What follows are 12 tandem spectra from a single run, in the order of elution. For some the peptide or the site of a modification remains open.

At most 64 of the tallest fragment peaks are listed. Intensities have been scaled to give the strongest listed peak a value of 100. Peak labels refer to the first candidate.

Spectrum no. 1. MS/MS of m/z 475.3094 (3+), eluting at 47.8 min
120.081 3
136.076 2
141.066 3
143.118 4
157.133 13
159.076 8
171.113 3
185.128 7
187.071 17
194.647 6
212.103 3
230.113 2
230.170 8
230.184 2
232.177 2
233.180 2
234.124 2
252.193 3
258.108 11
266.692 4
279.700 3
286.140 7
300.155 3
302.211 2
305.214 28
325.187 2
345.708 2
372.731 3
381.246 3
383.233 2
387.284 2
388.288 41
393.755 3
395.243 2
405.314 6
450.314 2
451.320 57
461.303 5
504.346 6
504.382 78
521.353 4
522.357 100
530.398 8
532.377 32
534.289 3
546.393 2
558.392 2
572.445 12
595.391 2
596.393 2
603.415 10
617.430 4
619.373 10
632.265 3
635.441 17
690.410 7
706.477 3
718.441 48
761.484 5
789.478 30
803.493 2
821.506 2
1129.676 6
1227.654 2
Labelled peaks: y1 (451.32), y2 (522.36), y3 (635.44), y4 (706.48), y5 (821.51), b2 (532.38), b2^2+ (266.69), b3 (603.42), b3^2+ (302.21), b4 (718.44), b5 (789.48), b5^2+ (395.24), y2-H2O (504.35), y3-H2O (617.43), y5-H2O (803.49), a1 (405.31), a2 (504.38), a5 (761.48), VA-CO internal (143.12), AL-CO internal (157.13), AD-CO internal (159.08), VA internal (171.11), AL internal (185.13), AD internal (187.07), ADA internal (258.11), VAD internal (286.14), DAL internal (300.16), whole tag (305.21)
Peptide matches:
1. K(tmtpro)VADALAK(tmtpro) 80%
2. (tmtpro)-KVADALAK(tmtpro) 10%

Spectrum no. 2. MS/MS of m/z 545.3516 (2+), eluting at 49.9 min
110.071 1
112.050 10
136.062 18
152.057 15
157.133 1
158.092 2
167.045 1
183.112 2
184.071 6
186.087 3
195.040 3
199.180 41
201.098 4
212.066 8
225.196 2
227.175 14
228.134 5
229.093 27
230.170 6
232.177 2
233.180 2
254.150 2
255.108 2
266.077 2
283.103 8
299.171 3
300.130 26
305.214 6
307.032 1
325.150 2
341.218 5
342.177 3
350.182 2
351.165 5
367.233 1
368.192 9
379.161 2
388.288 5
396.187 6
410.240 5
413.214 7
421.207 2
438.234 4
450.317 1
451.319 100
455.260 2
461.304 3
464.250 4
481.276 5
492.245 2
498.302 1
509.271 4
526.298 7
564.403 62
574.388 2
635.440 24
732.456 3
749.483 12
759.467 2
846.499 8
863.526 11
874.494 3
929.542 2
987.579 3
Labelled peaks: y1 (451.32), y2 (564.40), y3 (635.44), y4 (749.48), y5 (863.53), b2 (227.18), b3 (341.22), b4 (455.26), b5 (526.30), y4-NH3 (732.46), y5-NH3 (846.50), b4-NH3 (438.23), b5-NH3 (509.27), a2 (199.18), a5 (498.30), NA-CO internal (158.09), NA internal (186.09), NN-CO internal (201.10), IN internal (228.13), NN internal (229.09), NAI internal (299.17), NNA internal (300.13), INN internal (342.18), INNA internal (413.21), whole tag (305.21)
Peptide matches:
1. LINNAIK(tmtpro) 95%
Calculated mass: 1088.6878 Da; Cleavages seen: 5 of 6; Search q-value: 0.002

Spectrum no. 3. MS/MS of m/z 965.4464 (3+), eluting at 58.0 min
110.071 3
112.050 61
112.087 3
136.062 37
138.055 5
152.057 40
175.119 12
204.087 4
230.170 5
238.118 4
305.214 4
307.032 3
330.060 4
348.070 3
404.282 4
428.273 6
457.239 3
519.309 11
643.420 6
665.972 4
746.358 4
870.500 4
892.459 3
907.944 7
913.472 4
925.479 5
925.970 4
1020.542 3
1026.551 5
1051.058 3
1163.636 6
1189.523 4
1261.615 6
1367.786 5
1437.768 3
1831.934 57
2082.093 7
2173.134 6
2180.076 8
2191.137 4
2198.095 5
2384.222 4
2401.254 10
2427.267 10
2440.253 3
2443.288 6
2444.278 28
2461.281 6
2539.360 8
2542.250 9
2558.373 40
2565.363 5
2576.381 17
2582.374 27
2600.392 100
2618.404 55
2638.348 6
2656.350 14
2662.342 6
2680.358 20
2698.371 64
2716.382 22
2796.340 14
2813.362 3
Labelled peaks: y1 (175.12), y3 (428.27), b1 (404.28), b2 (519.31), b6 (913.47), b6^2+ (457.24), b7 (1026.55), y11-H3PO4 (1261.62), b11-H3PO4 (1437.77), H immonium (110.07), R-NH3 immonium (112.09), whole tag (305.21)
Peptide matches:
1. (tmtpro)-VDHGAEIITQS(ph)PS(ph)RSSVAS(ph)PRR 20%
2. (tmtpro)-VDHGAEIITQS(ph)PSRS(ph)SVAS(ph)PRR 20%
3. (tmtpro)-VDHGAEIITQS(ph)PSRSS(ph)VAS(ph)PRR 20%
4. (tmtpro)-VDHGAEIIT(ph)QSPS(ph)RSSVAS(ph)PRR 5%

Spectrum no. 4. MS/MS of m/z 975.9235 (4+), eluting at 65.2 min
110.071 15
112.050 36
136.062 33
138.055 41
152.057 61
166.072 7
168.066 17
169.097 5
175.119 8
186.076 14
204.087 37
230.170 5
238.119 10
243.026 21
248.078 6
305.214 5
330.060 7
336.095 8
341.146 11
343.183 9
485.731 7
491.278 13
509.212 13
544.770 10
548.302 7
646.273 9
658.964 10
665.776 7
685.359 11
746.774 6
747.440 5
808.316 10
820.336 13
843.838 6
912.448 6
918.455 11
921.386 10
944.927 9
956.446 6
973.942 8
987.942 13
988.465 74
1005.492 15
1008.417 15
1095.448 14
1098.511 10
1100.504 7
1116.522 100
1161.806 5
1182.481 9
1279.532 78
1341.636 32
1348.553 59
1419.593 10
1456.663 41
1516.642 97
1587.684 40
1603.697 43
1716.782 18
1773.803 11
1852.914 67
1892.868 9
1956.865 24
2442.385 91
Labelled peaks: y1 (175.12), y4 (509.21), y5 (646.27), y7 (820.34), y8 (921.39), y9 (1008.42), y10 (1095.45), y11 (1182.48), y12 (1279.53), b2 (491.28), b3 (548.30), b4 (685.36), b4^2+ (343.18), y13-H2O (1348.55), y14-H2O (1419.59), y15-H2O (1516.64), y16-H2O (1587.68), y22-H2O^2+ (1100.50), b7-H3PO4^2+ (485.73), b8-H3PO4 (1098.51), b16-H3PO4 (1956.87), DQP internal (341.15), H immonium (110.07), whole tag (305.21)
Peptide matches:
1. (tmtpro)-AN(deam)GHS(ph)TDQPQDM(ox)LGNSLQAPASPSSSTSSHC(cam)SSR 90%
Calculated mass: 3899.6648 Da; Cleavages seen: 12 of 33

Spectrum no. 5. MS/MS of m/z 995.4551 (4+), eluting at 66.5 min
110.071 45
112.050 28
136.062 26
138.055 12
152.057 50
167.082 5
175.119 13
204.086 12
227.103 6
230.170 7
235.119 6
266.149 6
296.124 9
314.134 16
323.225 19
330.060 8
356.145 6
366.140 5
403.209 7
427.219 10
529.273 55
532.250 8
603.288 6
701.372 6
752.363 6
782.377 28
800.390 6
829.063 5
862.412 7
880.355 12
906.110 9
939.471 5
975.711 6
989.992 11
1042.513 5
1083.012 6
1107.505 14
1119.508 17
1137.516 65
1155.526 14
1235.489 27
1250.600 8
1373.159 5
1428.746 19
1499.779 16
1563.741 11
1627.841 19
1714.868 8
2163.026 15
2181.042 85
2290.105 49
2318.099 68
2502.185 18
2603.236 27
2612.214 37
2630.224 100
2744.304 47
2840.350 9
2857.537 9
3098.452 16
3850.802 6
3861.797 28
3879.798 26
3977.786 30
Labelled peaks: y1 (175.12), y4 (529.27), y7 (880.36), y10 (1235.49), b11 (1428.75), b12 (1499.78), b13 (1627.84), b14 (1714.87), b15^2+ (939.47), b16^2+ (989.99), b18 (2181.04), b19 (2318.10), b21 (2502.19), b23 (2744.30), y7-H3PO4 (782.38), y10-H3PO4 (1137.52), y11-H3PO4 (1250.60), y14-H3PO4 (1563.74), b18-H2O (2163.03), a19 (2290.11), PE internal (227.10), HP internal (235.12), PSE-H2O internal (296.12), PSE internal (314.13), PEE internal (356.15), PSEL internal (427.22), H immonium (110.07)
Peptide matches:
1. (tmtpro)-PPAHEAGYSTLAQSYTSDHPSELPEEPSS(ph)PQER 75%
2. (tmtpro)-PPAHEAGYSTLAQSYTSDHPSELPEEPS(ph)SPQER 10%
Taxon: Rattus norvegicus

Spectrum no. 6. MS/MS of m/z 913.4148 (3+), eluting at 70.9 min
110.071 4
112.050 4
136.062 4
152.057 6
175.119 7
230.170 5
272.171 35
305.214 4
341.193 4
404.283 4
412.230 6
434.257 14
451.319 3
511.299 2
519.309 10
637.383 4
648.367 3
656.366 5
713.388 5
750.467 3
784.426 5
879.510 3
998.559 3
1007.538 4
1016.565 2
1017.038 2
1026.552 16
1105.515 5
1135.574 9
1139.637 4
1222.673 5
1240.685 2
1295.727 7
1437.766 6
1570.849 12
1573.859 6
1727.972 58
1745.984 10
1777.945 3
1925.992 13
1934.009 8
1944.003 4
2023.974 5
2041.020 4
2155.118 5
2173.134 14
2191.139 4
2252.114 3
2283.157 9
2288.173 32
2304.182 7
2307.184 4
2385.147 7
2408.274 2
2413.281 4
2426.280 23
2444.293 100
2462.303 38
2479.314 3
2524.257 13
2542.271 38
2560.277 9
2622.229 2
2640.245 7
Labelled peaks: y1 (175.12), y2 (272.17), b1 (404.28), b2 (519.31), b3 (656.37), b4 (713.39), b5 (784.43), b7 (1026.55), b8 (1139.64), b9 (1240.69), y3-H3PO4 (341.19), y4-H3PO4 (412.23), y5-H3PO4 (511.30), y10-H3PO4 (1105.52), b9-H2O (1222.67), b11-H3PO4 (1437.77), b14-H3PO4 (1777.95), a7 (998.56), H immonium (110.07), whole tag (305.21)
Peptide matches:
1. (tmtpro)-VDHGAEIITQS(ph)PSRS(ph)SVAS(ph)PR 40%
2. (tmtpro)-VDHGAEIITQS(ph)PSRSS(ph)VAS(ph)PR 35%
3. (tmtpro)-VDHGAEIITQS(ph)PS(ph)RSSVAS(ph)PR 20%
Taxon: Rattus norvegicus

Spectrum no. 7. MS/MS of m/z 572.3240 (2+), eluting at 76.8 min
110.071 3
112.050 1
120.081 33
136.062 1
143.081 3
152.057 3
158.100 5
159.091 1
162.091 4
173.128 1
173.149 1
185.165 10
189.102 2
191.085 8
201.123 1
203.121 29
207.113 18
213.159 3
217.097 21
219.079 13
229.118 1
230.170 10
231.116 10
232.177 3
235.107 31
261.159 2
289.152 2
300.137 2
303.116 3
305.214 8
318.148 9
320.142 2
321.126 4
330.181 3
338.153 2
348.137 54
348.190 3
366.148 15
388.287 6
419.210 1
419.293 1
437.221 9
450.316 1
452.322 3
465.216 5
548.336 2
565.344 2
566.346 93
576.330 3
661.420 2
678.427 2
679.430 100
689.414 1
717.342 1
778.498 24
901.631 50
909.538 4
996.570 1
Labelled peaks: y2 (566.35), y3 (679.43), y4 (778.50), y5 (909.54), y6 (996.57), b2 (235.11), b3 (366.15), b4 (465.22), y2-H2O (548.34), y3-H2O (661.42), b2-H2O (217.10), b3-H2O (348.14), a2 (207.11), a3 (338.15), a4 (437.22), VI-CO internal (185.17), SM-CO internal (191.09), ID-CO internal (201.12), MV-CO internal (203.12), VI internal (213.16), SM internal (219.08), ID internal (229.12), MV internal (231.12), SMV-H2O internal (300.14), SMV internal (318.15), F immonium (120.08), whole tag (305.21)
Peptide matches:
1. FSMVIDK(tmtpro) 98%
Calculated mass: 1142.6330 Da; Cleavages seen: 5 of 6; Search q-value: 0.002; Taxon: Rattus norvegicus

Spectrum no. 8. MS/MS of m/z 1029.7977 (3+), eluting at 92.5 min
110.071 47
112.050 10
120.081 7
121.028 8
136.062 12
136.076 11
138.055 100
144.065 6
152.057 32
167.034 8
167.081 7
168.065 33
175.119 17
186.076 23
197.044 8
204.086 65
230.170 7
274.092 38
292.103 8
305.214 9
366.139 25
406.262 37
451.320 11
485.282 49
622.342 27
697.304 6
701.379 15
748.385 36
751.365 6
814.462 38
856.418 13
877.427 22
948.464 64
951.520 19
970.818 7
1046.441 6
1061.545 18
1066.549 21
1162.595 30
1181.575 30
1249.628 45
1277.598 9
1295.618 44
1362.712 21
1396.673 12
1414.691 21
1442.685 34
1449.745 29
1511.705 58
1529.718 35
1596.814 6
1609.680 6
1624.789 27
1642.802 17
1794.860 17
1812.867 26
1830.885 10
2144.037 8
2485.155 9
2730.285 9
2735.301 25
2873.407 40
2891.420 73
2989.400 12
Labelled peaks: y1 (175.12), y4 (485.28), y5 (622.34), y9 (1046.44), b1 (406.26), y7-H3PO4 (748.39), y8-H3PO4 (877.43), y9-H3PO4 (948.46), y10-H3PO4 (1061.55), y11-H3PO4 (1162.60), y12-H3PO4 (1249.63), y13-H3PO4 (1362.71), y13-H2O (1442.69), y14-H3PO4 (1449.75), y14-H2O (1529.72), y15-H3PO4 (1596.81), b4-H3PO4 (701.38), b5-H3PO4 (814.46), b6-H3PO4 (951.52), b11-NH3 (1609.68), H immonium (110.07), F immonium (120.08), whole tag (305.21)
Peptide matches:
1. (tmtpro)-TPS(ph)ELHNDNFSLSTIAEGS(ph)HPNVR isolated at M+1 85%
Calculated mass: 3085.3868 Da; Cleavages seen: 5 of 23; Taxon: Rattus norvegicus

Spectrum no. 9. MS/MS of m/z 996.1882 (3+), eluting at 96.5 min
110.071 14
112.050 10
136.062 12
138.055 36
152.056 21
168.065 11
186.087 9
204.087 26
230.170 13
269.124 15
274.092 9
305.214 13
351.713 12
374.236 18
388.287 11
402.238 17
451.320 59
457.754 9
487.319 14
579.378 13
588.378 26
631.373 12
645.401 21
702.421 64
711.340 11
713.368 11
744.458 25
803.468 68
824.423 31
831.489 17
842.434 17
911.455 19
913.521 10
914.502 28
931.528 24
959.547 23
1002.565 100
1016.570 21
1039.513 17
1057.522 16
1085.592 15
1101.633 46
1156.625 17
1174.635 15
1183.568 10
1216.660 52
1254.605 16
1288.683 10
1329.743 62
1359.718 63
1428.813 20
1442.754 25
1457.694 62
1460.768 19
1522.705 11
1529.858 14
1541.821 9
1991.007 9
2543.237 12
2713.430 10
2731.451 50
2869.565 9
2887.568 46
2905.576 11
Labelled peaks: y1 (451.32), y2 (588.38), y3 (645.40), y4 (702.42), y4^2+ (351.71), y5 (803.47), y5^2+ (402.24), y6 (931.53), y7 (1002.57), y8 (1101.63), y9 (1216.66), y10 (1329.74), y11 (1428.81), y12 (1529.86), b5 (842.43), b7 (1057.52), b12 (1457.69), y6-H2O (913.52), y6-NH3 (914.50), y6-NH3^2+ (457.75), b2-H3PO4 (487.32), b4-H3PO4 (631.37), b4-H2O (711.34), b5-H3PO4 (744.46), b5-H2O (824.42), b6-H3PO4 (831.49), b6-H2O (911.46), b7-H3PO4 (959.55), b7-H2O (1039.51), b8-H3PO4 (1016.57), b9-H2O (1183.57), b10-H3PO4 (1174.64), b10-H2O (1254.61), b11-H3PO4 (1288.68), b12-H3PO4 (1359.72), b13-H3PO4 (1460.77), QG internal (186.09), H immonium (110.07), whole tag (305.21)
Peptide matches:
1. (tmtpro)-S(ph)LGSLSQGSANATVLDVAQTGGHK(tmtpro) 99%
Calculated mass: 2985.5418 Da; Cleavages seen: 14 of 23; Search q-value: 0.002; Taxon: Rattus norvegicus

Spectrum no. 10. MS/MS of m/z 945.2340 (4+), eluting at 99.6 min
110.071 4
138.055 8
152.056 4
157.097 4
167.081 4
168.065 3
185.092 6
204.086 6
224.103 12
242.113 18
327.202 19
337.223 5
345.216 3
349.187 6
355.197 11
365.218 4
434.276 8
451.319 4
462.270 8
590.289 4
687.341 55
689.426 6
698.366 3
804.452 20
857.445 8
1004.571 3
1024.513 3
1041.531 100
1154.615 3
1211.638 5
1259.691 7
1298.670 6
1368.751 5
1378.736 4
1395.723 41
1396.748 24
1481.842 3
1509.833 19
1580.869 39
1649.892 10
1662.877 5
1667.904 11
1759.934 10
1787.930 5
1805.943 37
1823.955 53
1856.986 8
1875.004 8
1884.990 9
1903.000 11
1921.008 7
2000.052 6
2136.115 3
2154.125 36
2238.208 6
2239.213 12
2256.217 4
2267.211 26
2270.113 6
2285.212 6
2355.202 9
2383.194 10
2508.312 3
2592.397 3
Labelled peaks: y6 (590.29), y7 (687.34), y9 (857.45), y11 (1041.53), y12 (1154.62), y13 (1211.64), y14 (1298.67), y15 (1395.72), y15^2+ (698.37), y18 (1662.88), y19 (1759.93), y20 (1856.99), b3 (689.43), b3^2+ (345.22), y11-NH3 (1024.51), PSG-H2O internal (224.10), PSG internal (242.11), PPPG internal (349.19), GLPS internal (355.20), PPGL internal (365.22), PPPGL internal (462.27), H immonium (110.07)
Peptide matches:
1. (tmtpro)-RLN(deam)NLS(ph)PASHLASSSPPPGLPSGLPSGLPSGSPSR isolated at M+1 90%
Calculated mass: 3775.9219 Da; Cleavages seen: 12 of 34

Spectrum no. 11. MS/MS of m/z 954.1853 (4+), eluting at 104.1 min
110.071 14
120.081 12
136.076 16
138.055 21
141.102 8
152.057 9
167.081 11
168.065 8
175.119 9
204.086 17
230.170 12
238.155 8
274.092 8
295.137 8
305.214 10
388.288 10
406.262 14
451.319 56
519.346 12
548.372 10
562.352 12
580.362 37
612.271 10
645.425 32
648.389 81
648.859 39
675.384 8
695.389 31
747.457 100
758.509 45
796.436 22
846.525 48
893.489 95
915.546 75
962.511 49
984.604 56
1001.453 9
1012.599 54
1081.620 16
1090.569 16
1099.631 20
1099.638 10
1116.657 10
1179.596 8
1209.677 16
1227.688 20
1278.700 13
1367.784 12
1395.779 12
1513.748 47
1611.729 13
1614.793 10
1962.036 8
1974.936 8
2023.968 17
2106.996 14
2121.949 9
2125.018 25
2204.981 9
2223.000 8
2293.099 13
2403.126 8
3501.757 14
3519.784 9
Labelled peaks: y1 (451.32), y2 (580.36), y3 (695.39), y4 (796.44), y5 (893.49), y10 (1611.73), y16 (2121.95), y17 (2223.00), b1 (406.26), b2 (519.35), b3 (648.39), b4 (747.46), b5 (846.53), y2-H2O (562.35), y6-H3PO4 (962.51), y7-H3PO4 (1090.57), y10-H3PO4 (1513.75), y11-H3PO4 (1614.79), y16-H3PO4 (2023.97), y17-H3PO4 (2125.02), y17-H2O (2204.98), b6-H3PO4 (915.55), b7-H3PO4 (1012.60), b8-H3PO4 (1179.60), H immonium (110.07), Y immonium (136.08), whole tag (305.21)
Peptide matches:
1. (tmtpro)-TLEVVS(ph)PS(ph)QSVTGSAGHTPYYQS(ph)PTDEK(tmtpro) 98%
Calculated mass: 3812.7122 Da; Cleavages seen: 13 of 27; Taxon: Rattus norvegicus

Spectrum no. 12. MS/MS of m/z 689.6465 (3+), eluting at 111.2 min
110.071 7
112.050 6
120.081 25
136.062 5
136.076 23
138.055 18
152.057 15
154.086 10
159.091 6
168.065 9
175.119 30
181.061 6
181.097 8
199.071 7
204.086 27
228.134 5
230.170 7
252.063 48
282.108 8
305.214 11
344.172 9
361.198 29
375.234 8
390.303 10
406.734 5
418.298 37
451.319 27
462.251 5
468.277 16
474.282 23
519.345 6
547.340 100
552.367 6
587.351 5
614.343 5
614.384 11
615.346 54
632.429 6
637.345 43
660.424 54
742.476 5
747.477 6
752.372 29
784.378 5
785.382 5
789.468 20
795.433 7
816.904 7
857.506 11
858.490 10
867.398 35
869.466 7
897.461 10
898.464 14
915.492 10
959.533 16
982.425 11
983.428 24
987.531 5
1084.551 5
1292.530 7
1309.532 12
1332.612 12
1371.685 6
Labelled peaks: y1 (175.12), y2 (361.20), y3 (474.28), y4 (637.35), y5 (752.37), y6 (867.40), y7 (982.43), b1 (418.30), b2 (547.34), b3 (660.42), b4 (789.47), y2-NH3 (344.17), y10-H3PO4 (1309.53), b5-H3PO4 (858.49), b6-H3PO4 (987.53), b9-H3PO4 (1332.61), a1 (390.30), a2 (519.35), a3 (632.43), Y immonium (136.08), W immonium (159.09), whole tag (305.21)
Peptide matches:
1. (tmtpro)-IELES(ph)EDN(deam)DYLWR 90%
Calculated mass: 2065.9206 Da; Cleavages seen: 11 of 12

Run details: Species sampled: Rattus norvegicus. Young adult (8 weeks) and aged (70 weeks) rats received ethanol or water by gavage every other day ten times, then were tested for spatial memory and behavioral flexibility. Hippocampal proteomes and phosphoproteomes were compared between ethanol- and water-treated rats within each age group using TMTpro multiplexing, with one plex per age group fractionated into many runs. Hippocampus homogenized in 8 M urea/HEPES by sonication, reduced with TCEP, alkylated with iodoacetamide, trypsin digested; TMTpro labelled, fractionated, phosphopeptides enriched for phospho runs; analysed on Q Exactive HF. Protease used: trypsin. Tandem mass spectra were obtained on Q Exactive HF.